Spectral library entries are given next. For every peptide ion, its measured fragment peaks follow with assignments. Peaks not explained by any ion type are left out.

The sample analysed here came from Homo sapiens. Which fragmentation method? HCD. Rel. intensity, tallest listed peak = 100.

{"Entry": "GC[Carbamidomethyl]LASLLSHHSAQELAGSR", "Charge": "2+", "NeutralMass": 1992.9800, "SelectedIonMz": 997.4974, "m_z": [175.12,218.06,225.10,254.15,272.16,319.17,331.14,345.16,362.16,385.24,390.21,402.18,461.22,470.24,471.20,489.21,503.29,528.26,574.30,584.28,596.79,602.30,632.33,640.31,696.85,753.39,760.39,796.91,831.43,888.97,911.47,918.46,921.46,939.47,988.49,1037.51,1038.50,1048.54,1055.52,1076.53,1192.58,1261.60,1262.59,1279.61,1392.69,1505.78,1592.81,1663.85], "RelativeIntensity": [17,48,8,7,6,13,49,7,7,7,21,18,6,11,9,15,29,10,10,13,8,14,13,13,11,9,9,11,23,8,8,88,9,9,15,6,6,8,100,10,53,8,9,93,51,15,20,7], "annotation": ["y1","b2","int. SH","int. LAS-H2O","int. LAS","y3","b3","int. C[Carbamidomethyl]LA","int. SHH","int. LASL","y4","b4","a5","b9²⁺","b5-H2O","b5","y5","y10²⁺","a6","b6-H2O","y11²⁺","b6","y6","y12²⁺","y13²⁺","y14²⁺","y7","y15²⁺","y8","y17²⁺","a9","y9","b9-H2O","b9","parent-H2O²⁺","y10-H2O","y10-NH3","a10","y10","b10","y11","y12-H2O","y12-NH3","y12","y13","y14","y15","y16"]}
Probability correct: 0.99

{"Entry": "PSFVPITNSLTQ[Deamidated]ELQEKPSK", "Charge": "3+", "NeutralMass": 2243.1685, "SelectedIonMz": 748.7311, "m_z": [120.08,129.10,147.11,157.10,167.08,183.15,185.09,207.11,211.14,231.10,234.14,235.11,285.12,303.13,312.19,313.19,314.15,331.20,332.16,334.17,371.19,403.23,413.22,426.23,431.23,459.29,513.27,528.28,588.34,626.35,641.36,699.37,716.39,802.41,829.48,856.45,858.96,898.47,907.48,925.47,943.49,957.01,958.52,1030.55,1074.07,1074.57,1087.56,1188.61,1301.70,1388.73,1502.78,1603.82], "RelativeIntensity": [17,6,3,11,15,13,22,4,7,3,4,5,3,3,7,4,43,40,56,3,3,35,3,6,27,13,5,4,8,4,4,4,9,14,10,3,4,12,100,3,3,9,11,4,3,5,10,23,6,6,5,7], "annotation": ["imm(F)","y1-H2O","y1","a2","b2-H2O","int. PI-CO","b2","int. SF-CO","int. PI","int. TQ[Deamidated]","y2","int. SF","int. TNS-H2O","int. TNS","int. PIT","y3-H2O","b3-H2O","y3","b3","int. SFV","int. ELQ","a4","b4-H2O","int. PITN","b4","y4","int. PITNS","b5","y5","int. PITNSL","b6","y6-NH3","y6","y14²⁺","y7","b8","y15²⁺","y16-H2O²⁺","y16²⁺","b9-H2O","b9","y17²⁺","y8","y18²⁺","y19²⁺","y19²⁺ 13C","y9","y10","y11","y12","y13","y14"]}
Probability correct: 0.99

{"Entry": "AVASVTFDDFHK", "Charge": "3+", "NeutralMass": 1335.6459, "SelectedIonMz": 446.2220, "m_z": [110.07,120.08,129.10,130.09,131.08,141.07,143.12,147.11,159.08,159.11,171.11,173.13,187.11,201.12,221.13,240.13,249.12,258.15,266.16,284.17,285.13,288.16,359.19,431.24,455.21,504.74,546.27,661.29,808.36,891.40,909.41,1008.47], "RelativeIntensity": [20,38,7,3,8,4,100,6,11,17,28,12,8,16,6,14,3,4,5,10,5,3,3,5,5,3,4,11,15,4,27,4], "annotation": ["imm(H)","imm(F)","y1-H2O","y1-NH3","int. AS-CO","int. AS-H2O","a2","y1","int. AS","int. SV-CO","b2","int. VT-CO","int. SV","int. VT","int. TF-CO","int. VAS-H2O","int. TF","int. VAS","y2-H2O","y2","int. FH","int. SVT","int. ASVT","y3","y7²⁺","y8²⁺","y4","y5","y6","y7-H2O","y7","y8"]}
Probability correct: 0.95